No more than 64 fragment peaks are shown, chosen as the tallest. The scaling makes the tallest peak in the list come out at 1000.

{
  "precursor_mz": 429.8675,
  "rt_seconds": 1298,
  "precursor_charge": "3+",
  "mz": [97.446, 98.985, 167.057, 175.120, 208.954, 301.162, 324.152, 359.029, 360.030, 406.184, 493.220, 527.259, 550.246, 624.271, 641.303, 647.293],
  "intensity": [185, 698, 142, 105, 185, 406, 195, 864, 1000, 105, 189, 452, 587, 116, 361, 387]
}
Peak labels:
- y1 +R, 175.120
- y3 +AC[Carbamidomethyl], 406.184
- y4 +S, 493.220
- y5 +G, 550.246
- y6 +P, 647.293
- y6++, 324.152
- b3 +RSG, 301.162
- b5 +PE, 527.259
- b6 +N, 641.303
- b6-NH3, 624.271
Rank 1: RSGPENPGSAC[Carbamidomethyl]R, confident, 99%
Mods: carbamidomethylation on C11; Theoretical neutral mass: 1286.5786 Da; Share of listed intensity explained: 49%; Bonds covered: 7 of 11; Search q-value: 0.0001; Neutral mass: 1286.581 Da; Stretches of unproven order: R1-G3, P4-E5, A10-C11

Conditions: Digestion was done with trypsin. Data acquired on Q Exactive Plus.